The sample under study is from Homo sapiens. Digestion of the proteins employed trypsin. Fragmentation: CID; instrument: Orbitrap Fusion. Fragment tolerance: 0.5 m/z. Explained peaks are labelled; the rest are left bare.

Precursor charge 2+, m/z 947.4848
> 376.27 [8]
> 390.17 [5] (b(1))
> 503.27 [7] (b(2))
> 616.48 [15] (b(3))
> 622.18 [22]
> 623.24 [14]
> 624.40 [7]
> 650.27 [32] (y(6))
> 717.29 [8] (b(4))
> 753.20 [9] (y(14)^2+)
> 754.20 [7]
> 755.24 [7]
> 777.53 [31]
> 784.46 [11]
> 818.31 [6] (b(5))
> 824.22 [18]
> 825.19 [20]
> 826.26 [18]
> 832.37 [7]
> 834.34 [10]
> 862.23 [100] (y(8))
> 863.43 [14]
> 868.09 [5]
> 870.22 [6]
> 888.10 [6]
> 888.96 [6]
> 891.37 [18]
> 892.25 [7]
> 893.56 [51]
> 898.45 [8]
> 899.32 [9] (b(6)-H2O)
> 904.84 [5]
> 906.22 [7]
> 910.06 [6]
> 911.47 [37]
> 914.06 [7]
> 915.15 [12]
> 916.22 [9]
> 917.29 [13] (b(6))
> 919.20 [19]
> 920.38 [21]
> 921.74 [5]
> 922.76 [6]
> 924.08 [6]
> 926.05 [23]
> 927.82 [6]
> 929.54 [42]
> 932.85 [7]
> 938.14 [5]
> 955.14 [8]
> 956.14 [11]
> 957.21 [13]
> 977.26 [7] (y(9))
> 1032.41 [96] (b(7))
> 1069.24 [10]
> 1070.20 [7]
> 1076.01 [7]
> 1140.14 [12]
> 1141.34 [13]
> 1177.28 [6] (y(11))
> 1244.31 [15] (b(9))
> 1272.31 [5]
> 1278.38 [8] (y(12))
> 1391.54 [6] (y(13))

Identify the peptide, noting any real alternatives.
[TMT6plex]-C[Carbamidomethyl]ILTTVDPDTGVMSR - 99%

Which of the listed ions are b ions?
b1, b2, b3, b4, b5, b6, b7 and b9.

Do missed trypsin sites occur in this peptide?
The peptide contains none.

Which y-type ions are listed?
y6, y8, y9, y11, y12, y13 and y14.

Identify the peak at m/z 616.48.
That's b(3) at m/z 616.48, in other words the first 3 residues (CIL), charge 1+.